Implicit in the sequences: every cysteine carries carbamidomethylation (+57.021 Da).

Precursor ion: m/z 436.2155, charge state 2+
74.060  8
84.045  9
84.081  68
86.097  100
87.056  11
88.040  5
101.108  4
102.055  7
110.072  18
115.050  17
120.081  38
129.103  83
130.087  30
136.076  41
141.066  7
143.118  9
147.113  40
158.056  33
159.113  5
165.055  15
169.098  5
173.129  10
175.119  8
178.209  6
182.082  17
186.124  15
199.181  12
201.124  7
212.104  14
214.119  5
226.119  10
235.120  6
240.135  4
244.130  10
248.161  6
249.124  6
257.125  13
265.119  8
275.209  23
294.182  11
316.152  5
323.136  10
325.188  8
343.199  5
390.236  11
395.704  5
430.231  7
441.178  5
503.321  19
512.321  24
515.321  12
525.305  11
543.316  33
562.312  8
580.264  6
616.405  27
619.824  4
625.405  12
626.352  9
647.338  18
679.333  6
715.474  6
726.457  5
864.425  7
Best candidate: KVDSLM(ox)Y
Confidence: 0.99
Close rivals: none close
Mods: oxidation on M6
Elemental formula: C38H62N8O13S
Theoretical neutral mass: 870.4157 Da
Precursor mass error: +0.9 ppm
Explained intensity: 34%
Bond coverage: 4 of 6
Marked peaks:
74.060  8 (unknown)
84.045  9 (unknown)
84.081  68 (imm K-NH3)
86.097  100 (imm L/I)
87.056  11 (unknown)
88.040  5 (imm D)
101.108  4 (a1+)
102.055  7 (unknown)
110.072  18 (unknown)
115.050  17 (unknown)
120.081  38 (unknown)
129.103  83 (unknown)
130.087  30 (unknown)
136.076  41 (imm Y)
141.066  7 (unknown)
143.118  9 (unknown)
147.113  40 (unknown)
158.056  33 (unknown)
159.113  5 (unknown)
165.055  15 (unknown)
169.098  5 (unknown)
173.129  10 (unknown)
175.119  8 (unknown)
178.209  6 (unknown)
182.082  17 (y1+)
186.124  15 (unknown)
199.181  12 (unknown)
201.124  7 (unknown)
212.104  14 (unknown)
214.119  5 (unknown)
226.119  10 (unknown)
235.120  6 (unknown)
240.135  4 (unknown)
244.130  10 (unknown)
248.161  6 (unknown)
249.124  6 (unknown)
257.125  13 (unknown)
265.119  8 (y2-CH4SO+)
275.209  23 (unknown)
294.182  11 (unknown)
316.152  5 (internal DSL)
323.136  10 (unknown)
325.188  8 (b3-H2O+)
343.199  5 (b3+)
390.236  11 (unknown)
395.704  5 (unknown)
430.231  7 (b4+)
441.178  5 (unknown)
503.321  19 (unknown)
512.321  24 (unknown)
515.321  12 (a5+)
525.305  11 (b5-H2O+)
543.316  33 (b5+)
562.312  8 (unknown)
580.264  6 (y5-CH4SO+)
616.405  27 (unknown)
619.824  4 (unknown)
625.405  12 (unknown)
626.352  9 (b6-CH4SO+)
647.338  18 (unknown)
679.333  6 (y6-CH4SO+)
715.474  6 (unknown)
726.457  5 (unknown)
864.425  7 (unknown)

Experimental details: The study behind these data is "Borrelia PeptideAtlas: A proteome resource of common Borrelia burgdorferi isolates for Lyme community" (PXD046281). This one is from Borreliella burgdorferi. Sample conditions: run type: fraction series; strain: B31-5A4; extract: total proteome, high pH reversed-phase fractionation; fraction: fraction 12.